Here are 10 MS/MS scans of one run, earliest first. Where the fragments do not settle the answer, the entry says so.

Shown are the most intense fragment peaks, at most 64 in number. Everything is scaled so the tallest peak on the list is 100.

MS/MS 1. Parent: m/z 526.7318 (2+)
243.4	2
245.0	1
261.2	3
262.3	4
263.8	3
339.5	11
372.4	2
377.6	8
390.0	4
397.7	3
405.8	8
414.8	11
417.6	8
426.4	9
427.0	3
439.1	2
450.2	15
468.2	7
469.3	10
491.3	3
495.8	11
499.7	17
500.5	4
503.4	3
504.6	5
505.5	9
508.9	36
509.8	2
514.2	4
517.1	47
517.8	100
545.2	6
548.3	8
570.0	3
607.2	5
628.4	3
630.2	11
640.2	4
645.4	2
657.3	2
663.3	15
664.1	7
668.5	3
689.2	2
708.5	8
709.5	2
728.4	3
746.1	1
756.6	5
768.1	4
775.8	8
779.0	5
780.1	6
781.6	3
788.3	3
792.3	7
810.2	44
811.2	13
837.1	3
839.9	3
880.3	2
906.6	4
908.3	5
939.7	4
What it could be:
1. IEM[Oxidation]DGTENK - 0.99
Modified residues: oxidation on M3; Protein: Alpha-enolase (ENO1, P06733)
Interpreted peaks:
243.4	2	unknown
245.0	1	unknown
261.2	3	y2
262.3	4	unknown
263.8	3	unknown
339.5	11	unknown
372.4	2	unknown
377.6	8	unknown
390.0	4	unknown
397.7	3	unknown
405.8	8	y7++
414.8	11	unknown
417.6	8	unknown
426.4	9	unknown
427.0	3	unknown
439.1	2	unknown
450.2	15	unknown
468.2	7	unknown
469.3	10	unknown
491.3	3	y4
495.8	11	unknown
499.7	17	unknown
500.5	4	unknown
503.4	3	unknown
504.6	5	unknown
505.5	9	unknown
508.9	36	unknown
509.8	2	unknown
514.2	4	unknown
517.1	47	unknown
517.8	100	p-H2O++
545.2	6	unknown
548.3	8	y5
570.0	3	unknown
607.2	5	unknown
628.4	3	unknown
630.2	11	unknown
640.2	4	unknown
645.4	2	unknown
657.3	2	unknown
663.3	15	y6 or b6
664.1	7	unknown
668.5	3	unknown
689.2	2	unknown
708.5	8	unknown
709.5	2	unknown
728.4	3	unknown
746.1	1	unknown
756.6	5	unknown
768.1	4	unknown
775.8	8	unknown
779.0	5	unknown
780.1	6	unknown
781.6	3	unknown
788.3	3	unknown
792.3	7	unknown
810.2	44	y7
811.2	13	y7 isotope
837.1	3	unknown
839.9	3	unknown
880.3	2	unknown
906.6	4	b8
908.3	5	unknown
939.7	4	unknown

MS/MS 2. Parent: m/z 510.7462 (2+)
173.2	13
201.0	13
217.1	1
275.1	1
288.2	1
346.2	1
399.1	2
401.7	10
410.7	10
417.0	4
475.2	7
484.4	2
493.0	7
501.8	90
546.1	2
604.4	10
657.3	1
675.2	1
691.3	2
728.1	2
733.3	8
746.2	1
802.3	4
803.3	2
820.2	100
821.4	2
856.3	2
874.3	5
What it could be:
1. NIC[Carbamidomethyl]SEAAQK - 0.80
Interpreted peaks:
173.2	13	unknown
201.0	13	unknown
217.1	1	unknown
275.1	1	y2
288.2	1	unknown
346.2	1	y3
399.1	2	y4-H2O
401.7	10	unknown
410.7	10	unknown
417.0	4	y4
475.2	7	b4
484.4	2	unknown
493.0	7	unknown
501.8	90	p-H2O++
546.1	2	y5
604.4	10	b5
657.3	1	unknown
675.2	1	b6
691.3	2	unknown
728.1	2	b7-H2O
733.3	8	unknown
746.2	1	b7
802.3	4	unknown
803.3	2	unknown
820.2	100	unknown
821.4	2	unknown
856.3	2	b8-H2O
874.3	5	b8

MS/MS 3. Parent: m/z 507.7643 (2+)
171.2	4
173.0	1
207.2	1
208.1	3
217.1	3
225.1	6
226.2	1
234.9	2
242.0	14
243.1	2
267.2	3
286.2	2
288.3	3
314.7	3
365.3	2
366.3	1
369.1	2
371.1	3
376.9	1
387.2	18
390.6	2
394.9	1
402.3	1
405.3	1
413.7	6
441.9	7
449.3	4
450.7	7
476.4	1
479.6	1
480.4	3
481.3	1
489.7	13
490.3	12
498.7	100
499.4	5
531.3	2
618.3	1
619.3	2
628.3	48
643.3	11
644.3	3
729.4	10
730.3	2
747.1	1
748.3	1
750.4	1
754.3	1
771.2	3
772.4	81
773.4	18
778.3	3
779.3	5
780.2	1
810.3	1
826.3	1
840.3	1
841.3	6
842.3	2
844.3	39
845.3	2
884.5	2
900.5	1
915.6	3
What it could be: no reliable match

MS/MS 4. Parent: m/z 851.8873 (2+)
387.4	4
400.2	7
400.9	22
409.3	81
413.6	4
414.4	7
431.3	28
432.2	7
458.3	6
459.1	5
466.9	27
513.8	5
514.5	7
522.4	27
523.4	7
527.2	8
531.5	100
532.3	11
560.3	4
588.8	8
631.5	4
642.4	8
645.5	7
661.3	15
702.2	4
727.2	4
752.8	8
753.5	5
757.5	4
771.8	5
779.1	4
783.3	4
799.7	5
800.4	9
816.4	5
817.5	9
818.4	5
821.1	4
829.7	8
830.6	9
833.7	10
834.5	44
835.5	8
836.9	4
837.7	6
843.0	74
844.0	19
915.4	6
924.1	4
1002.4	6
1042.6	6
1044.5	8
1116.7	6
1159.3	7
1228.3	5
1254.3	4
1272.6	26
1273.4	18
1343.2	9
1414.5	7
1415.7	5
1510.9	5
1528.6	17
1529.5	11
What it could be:
1. [Gln->pyro-Glu]-QSSQLDEDRTEAANR - 0.99
Modified residues: cyclisation to pyroglutamate on the N-terminus; Protein: Serine-protein kinase ATM (ATM, Q13315)
Interpreted peaks:
387.4	4	unknown
400.2	7	unknown
400.9	22	unknown
409.3	81	y7++
413.6	4	unknown
414.4	7	unknown
431.3	28	y4
432.2	7	y4 isotope
458.3	6	unknown
459.1	5	unknown
466.9	27	y8++
513.8	5	unknown
514.5	7	unknown
522.4	27	y9-H2O++
523.4	7	unknown
527.2	8	b5
531.5	100	y9++
532.3	11	unknown
560.3	4	y5
588.8	8	y10++
631.5	4	unknown
642.4	8	b6
645.5	7	unknown
661.3	15	y6
702.2	4	unknown
727.2	4	unknown
752.8	8	y13++
753.5	5	unknown
757.5	4	unknown
771.8	5	unknown
779.1	4	unknown
783.3	4	unknown
799.7	5	unknown
800.4	9	y7-NH3
816.4	5	unknown
817.5	9	y7
818.4	5	y7 isotope
821.1	4	unknown
829.7	8	unknown
830.6	9	unknown
833.7	10	unknown
834.5	44	unknown
835.5	8	unknown
836.9	4	unknown
837.7	6	unknown
843.0	74	p-H2O++
844.0	19	unknown
915.4	6	y8-NH3
924.1	4	unknown
1002.4	6	unknown
1042.6	6	unknown
1044.5	8	y9-NH3
1116.7	6	unknown
1159.3	7	unknown
1228.3	5	unknown
1254.3	4	unknown
1272.6	26	b11
1273.4	18	unknown
1343.2	9	unknown
1414.5	7	b13
1415.7	5	b13 isotope
1510.9	5	unknown
1528.6	17	b14
1529.5	11	b14 isotope

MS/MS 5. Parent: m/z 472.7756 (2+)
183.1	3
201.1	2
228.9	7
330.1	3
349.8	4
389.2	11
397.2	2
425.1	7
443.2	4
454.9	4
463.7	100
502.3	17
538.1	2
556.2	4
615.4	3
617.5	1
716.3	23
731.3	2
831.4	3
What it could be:
1. SLELIQNK - 0.55
2. ELSILNQK - 0.10
3. EVTLGQVAK - 0.10
Interpreted peaks (best match):
183.1	3	b2-H2O
201.1	2	b2
228.9	7	unknown
330.1	3	b3
349.8	4	unknown
389.2	11	y3
397.2	2	unknown
425.1	7	b4-H2O
443.2	4	b4
454.9	4	unknown
463.7	100	p-H2O++
502.3	17	y4
538.1	2	unknown
556.2	4	b5
615.4	3	y5
617.5	1	unknown
716.3	23	unknown
731.3	2	unknown
831.4	3	unknown

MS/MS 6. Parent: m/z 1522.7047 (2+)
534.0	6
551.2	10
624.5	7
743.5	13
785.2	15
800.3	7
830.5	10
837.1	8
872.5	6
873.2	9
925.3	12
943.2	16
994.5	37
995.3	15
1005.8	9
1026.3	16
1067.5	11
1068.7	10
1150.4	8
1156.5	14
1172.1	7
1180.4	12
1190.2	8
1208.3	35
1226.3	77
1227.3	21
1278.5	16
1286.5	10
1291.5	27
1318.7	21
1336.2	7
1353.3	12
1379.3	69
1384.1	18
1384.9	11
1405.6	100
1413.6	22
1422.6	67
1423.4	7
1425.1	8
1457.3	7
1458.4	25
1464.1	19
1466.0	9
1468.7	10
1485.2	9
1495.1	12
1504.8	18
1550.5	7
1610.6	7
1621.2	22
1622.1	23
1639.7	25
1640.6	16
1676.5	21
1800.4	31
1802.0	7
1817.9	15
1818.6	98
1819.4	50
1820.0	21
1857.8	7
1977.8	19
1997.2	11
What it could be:
1. SLSPSPESSASPVPSTQPQLTEGSHFMC[Carbamidomethyl]V - 0.90
Modified residues: carbamidomethylation on C28; Protein: Pleckstrin homology domain-containing family A member 5 (PLEKHA5, Q9HAU0)
Interpreted peaks:
534.0	6	unknown
551.2	10	b6-H2O
624.5	7	unknown
743.5	13	unknown
785.2	15	b8
800.3	7	unknown
830.5	10	unknown
837.1	8	y7
872.5	6	b9
873.2	9	unknown
925.3	12	b10-H2O
943.2	16	b10
994.5	37	unknown
995.3	15	unknown
1005.8	9	unknown
1026.3	16	unknown
1067.5	11	y9
1068.7	10	unknown
1150.4	8	unknown
1156.5	14	unknown
1172.1	7	unknown
1180.4	12	y10
1190.2	8	unknown
1208.3	35	b13-H2O
1226.3	77	b13
1227.3	21	b13 isotope
1278.5	16	unknown
1286.5	10	unknown
1291.5	27	y11-NH3
1318.7	21	b26++
1336.2	7	unknown
1353.3	12	unknown
1379.3	69	y26++
1384.1	18	b27++
1384.9	11	unknown
1405.6	100	y12
1413.6	22	y27-H2O++
1422.6	67	y27++
1423.4	7	unknown
1425.1	8	unknown
1457.3	7	unknown
1458.4	25	unknown
1464.1	19	b28++
1466.0	9	unknown
1468.7	10	unknown
1485.2	9	unknown
1495.1	12	unknown
1504.8	18	unknown
1550.5	7	unknown
1610.6	7	unknown
1621.2	22	unknown
1622.1	23	unknown
1639.7	25	b17
1640.6	16	b17 isotope
1676.5	21	unknown
1800.4	31	unknown
1802.0	7	unknown
1817.9	15	unknown
1818.6	98	y16
1819.4	50	unknown
1820.0	21	unknown
1857.8	7	unknown
1977.8	19	b20
1997.2	11	unknown

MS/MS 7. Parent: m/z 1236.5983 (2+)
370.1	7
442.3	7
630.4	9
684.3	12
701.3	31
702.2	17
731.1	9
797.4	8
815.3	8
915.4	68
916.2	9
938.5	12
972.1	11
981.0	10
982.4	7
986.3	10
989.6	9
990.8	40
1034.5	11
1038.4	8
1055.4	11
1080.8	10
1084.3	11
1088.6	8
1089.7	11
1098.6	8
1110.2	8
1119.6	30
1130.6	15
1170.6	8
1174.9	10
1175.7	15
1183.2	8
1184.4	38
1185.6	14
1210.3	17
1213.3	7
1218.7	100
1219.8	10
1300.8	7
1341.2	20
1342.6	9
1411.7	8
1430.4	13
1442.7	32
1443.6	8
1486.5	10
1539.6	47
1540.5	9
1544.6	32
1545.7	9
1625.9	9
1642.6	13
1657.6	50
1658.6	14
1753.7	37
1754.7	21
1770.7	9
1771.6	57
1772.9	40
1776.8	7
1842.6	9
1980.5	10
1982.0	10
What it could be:
1. EFQSPLILDEDQAREPQLQES - 0.99
Modified residues: none; Protein: UDP-N-acetylhexosamine pyrophosphorylase-like protein 1 (UAP1L1, Q3KQV9)
Interpreted peaks:
370.1	7	unknown
442.3	7	unknown
630.4	9	unknown
684.3	12	b6-H2O
701.3	31	y6
702.2	17	unknown
731.1	9	unknown
797.4	8	b7-H2O
815.3	8	b7
915.4	68	unknown
916.2	9	unknown
938.5	12	unknown
972.1	11	unknown
981.0	10	unknown
982.4	7	unknown
986.3	10	y8
989.6	9	unknown
990.8	40	y17++
1034.5	11	y18++
1038.4	8	unknown
1055.4	11	b18++
1080.8	10	unknown
1084.3	11	unknown
1088.6	8	unknown
1089.7	11	unknown
1098.6	8	y19++
1110.2	8	unknown
1119.6	30	b19++
1130.6	15	unknown
1170.6	8	unknown
1174.9	10	unknown
1175.7	15	unknown
1183.2	8	unknown
1184.4	38	b20++
1185.6	14	unknown
1210.3	17	unknown
1213.3	7	unknown
1218.7	100	unknown
1219.8	10	unknown
1300.8	7	y11
1341.2	20	unknown
1342.6	9	unknown
1411.7	8	y12-H2O
1430.4	13	unknown
1442.7	32	unknown
1443.6	8	unknown
1486.5	10	b13
1539.6	47	unknown
1540.5	9	unknown
1544.6	32	y13
1545.7	9	y13 isotope
1625.9	9	unknown
1642.6	13	b14
1657.6	50	y14
1658.6	14	y14 isotope
1753.7	37	b15-H2O or y15-NH3
1754.7	21	unknown
1770.7	9	y15
1771.6	57	b15
1772.9	40	unknown
1776.8	7	unknown
1842.6	9	unknown
1980.5	10	unknown
1982.0	10	unknown

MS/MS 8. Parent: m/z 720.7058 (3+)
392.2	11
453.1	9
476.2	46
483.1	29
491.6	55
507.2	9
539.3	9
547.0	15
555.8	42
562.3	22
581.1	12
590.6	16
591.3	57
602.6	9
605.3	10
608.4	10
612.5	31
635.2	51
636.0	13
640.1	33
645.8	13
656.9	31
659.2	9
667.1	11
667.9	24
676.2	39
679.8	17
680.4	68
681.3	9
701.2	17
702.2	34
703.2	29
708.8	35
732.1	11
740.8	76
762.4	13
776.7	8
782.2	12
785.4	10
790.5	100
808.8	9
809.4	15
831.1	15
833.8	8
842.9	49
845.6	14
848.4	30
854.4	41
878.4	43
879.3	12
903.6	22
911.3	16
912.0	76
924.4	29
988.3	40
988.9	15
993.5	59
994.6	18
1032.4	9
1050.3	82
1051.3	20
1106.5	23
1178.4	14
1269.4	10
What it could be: no peptide assigned

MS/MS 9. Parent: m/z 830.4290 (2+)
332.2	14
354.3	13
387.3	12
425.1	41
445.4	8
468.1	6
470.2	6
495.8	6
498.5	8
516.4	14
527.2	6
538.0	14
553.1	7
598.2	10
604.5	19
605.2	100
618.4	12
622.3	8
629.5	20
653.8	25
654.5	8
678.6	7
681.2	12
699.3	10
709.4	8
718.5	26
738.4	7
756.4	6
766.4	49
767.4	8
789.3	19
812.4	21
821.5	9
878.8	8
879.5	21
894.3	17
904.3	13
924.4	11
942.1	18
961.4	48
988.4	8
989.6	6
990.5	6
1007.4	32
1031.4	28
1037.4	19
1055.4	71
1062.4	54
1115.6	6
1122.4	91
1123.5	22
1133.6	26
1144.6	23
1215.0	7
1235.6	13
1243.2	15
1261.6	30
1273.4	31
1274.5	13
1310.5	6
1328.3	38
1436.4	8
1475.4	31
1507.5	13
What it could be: unknown

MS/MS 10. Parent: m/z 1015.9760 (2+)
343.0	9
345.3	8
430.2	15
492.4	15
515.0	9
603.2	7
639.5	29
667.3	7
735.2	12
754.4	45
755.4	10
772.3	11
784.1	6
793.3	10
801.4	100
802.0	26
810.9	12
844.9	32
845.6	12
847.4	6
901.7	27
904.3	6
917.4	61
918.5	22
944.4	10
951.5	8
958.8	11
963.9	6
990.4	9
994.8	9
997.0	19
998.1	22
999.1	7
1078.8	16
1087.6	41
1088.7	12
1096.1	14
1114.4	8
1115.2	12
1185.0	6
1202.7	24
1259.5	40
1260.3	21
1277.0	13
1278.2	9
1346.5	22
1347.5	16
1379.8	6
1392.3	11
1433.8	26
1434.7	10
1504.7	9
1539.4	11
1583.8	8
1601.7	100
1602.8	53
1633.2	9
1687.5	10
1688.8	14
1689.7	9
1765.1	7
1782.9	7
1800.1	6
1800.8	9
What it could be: no reliable match

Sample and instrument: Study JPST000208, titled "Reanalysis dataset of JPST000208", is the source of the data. Organism: Homo sapiens. The sample: material: cultured cells; health: colorectal cancer; mixed cell lines: SW480 (non-metastatic) and SW620 (metastatic). Proteins were proteolysed with trypsin. The peptides were measured on LTQ Orbitrap Velos. MS2 resolution: low (0.5 m/z tolerance).